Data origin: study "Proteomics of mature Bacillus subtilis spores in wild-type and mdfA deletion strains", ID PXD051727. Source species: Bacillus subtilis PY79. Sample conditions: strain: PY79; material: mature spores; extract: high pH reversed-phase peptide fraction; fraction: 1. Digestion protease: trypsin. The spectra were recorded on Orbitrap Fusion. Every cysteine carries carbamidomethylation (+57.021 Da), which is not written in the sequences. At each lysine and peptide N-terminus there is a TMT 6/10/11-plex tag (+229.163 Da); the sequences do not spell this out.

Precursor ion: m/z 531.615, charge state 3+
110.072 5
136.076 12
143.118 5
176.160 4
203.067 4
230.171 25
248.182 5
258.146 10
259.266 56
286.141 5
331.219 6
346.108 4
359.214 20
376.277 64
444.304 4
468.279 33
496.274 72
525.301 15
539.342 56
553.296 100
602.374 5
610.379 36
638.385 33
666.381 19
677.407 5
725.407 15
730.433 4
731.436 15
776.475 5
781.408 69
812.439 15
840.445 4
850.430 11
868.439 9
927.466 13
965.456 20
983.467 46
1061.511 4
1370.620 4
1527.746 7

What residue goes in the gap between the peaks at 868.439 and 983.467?
Gap of 115.028 observed, consistent with residue mass 115.027 for aspartate (D).

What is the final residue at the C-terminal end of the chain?
Lysine, symbol K.

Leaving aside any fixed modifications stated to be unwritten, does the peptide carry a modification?
Negative.

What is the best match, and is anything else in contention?
EHGLDSDAYK
Conf.: very high, 99%

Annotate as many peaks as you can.
b3 (553.296), b2 (496.274), b5 (781.408), y1 (376.277), y2 (539.342), b7 (983.467), y3 (610.379), a4 (638.385), a2 (468.279), tag ion (230.171), b7-18 (965.456), b1 (359.214), b4 (666.381), y5 (812.439), a3 (525.301), y4 (725.407), y6 (927.466), imm(Y) (136.076), b6-18 (850.430), b6 (868.439), a1 (331.219), imm(H) (110.072), internal-GLD (286.141), internal-DS (203.067), a6 (840.445)

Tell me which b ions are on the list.
b1, b2, b3, b4, b5, b6 and b7.

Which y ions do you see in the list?
y1, y2, y3, y4, y5 and y6.